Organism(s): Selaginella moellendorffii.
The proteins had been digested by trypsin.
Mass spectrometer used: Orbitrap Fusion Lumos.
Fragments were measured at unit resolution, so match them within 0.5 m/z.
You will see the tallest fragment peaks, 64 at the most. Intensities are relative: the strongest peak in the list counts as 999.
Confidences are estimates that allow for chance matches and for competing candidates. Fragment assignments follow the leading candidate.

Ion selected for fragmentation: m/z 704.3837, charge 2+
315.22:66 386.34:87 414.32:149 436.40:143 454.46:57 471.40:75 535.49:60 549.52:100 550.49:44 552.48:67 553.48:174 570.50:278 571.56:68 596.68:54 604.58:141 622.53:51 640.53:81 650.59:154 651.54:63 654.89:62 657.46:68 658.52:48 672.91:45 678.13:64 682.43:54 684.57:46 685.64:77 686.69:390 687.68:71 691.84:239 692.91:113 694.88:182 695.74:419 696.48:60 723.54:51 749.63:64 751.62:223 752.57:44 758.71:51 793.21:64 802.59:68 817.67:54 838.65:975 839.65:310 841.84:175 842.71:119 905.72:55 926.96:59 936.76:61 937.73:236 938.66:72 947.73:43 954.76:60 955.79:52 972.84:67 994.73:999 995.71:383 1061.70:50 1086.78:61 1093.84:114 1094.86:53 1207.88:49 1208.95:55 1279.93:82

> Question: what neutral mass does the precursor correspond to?
The expression (m/z − 1.00728) × 2 evaluates to 1406.753 Da.

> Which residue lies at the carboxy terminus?
Arginine, symbol R.

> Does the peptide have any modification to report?
No modification to report.

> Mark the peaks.
436.40 [y(3)] | 549.52 [y(4)] | 650.59 [y(5)] | 751.62 [y(6)] | 838.65 [y(7)] | 937.73 [y(8)] | 994.73 [y(9)] | 1093.84 [y(10)] | 1207.88 [y(11)] | 604.58 [y(11)^2+] | 315.22 [b(3)] | 414.32 [b(4)] | 471.40 [b(5)] | 570.50 [b(6)] | 657.46 [b(7)] | 758.71 [b(8)] | 972.84 [b(10)] | 1086.78 [b(11)] | 454.46 [b(5)-NH3] | 552.48 [b(6)-H2O] | 553.48 [b(6)-NH3] | 640.53 [b(7)-NH3] | 954.76 [b(10)-H2O] | 386.34 [a(4)] | 695.74 [precursor-H2O^2+] | 550.49 [y(4) isotope] | 571.56 [b(6) isotope] | 651.54 [y(5) isotope] | 752.57 [y(6) isotope] | 839.65 [y(7) isotope] | 938.66 [y(8) isotope] | 995.71 [y(9) isotope] | 1094.86 [y(10) isotope]

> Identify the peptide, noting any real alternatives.
#1 VTNVGVSTTLNFR 0.99